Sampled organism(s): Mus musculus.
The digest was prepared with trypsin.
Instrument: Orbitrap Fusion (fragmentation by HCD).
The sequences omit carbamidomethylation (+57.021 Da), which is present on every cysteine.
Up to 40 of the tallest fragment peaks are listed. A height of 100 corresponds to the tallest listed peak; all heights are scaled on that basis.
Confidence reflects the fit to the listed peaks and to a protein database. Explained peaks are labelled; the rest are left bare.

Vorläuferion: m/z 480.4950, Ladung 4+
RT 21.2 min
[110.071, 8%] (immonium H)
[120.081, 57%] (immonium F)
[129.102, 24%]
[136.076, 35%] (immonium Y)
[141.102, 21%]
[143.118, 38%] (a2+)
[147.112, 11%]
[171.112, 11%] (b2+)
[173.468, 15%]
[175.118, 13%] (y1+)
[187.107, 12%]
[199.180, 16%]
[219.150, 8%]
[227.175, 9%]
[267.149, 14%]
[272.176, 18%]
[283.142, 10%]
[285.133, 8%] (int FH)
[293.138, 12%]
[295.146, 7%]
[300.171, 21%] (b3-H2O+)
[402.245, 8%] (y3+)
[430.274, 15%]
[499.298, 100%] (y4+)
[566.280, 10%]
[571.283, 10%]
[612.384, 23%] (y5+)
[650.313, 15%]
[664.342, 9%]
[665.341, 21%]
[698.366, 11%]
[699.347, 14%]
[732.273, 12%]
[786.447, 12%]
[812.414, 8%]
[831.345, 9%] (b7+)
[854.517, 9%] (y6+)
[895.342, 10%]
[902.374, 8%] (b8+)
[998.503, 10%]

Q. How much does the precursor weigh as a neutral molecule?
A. Using (m/z − 1.00728) × 4, the mass is 1917.951 Da.

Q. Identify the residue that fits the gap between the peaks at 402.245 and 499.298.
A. A residue mass of 97.053, that of proline (P), matches the observed gap of 97.053.

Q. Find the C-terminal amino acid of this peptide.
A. Arginine (R).

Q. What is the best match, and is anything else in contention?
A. AVFHM[Oxidation]DNAYK[GG]IPNIR (99%)

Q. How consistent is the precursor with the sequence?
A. The computed m/z is 480.4953; the error is therefore -0.5 ppm.

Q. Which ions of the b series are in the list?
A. b2, b7 and b8.

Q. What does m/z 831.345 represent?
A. m/z 831.345 is b7+: the first 7 residues (AVFHMDN), charge 1+.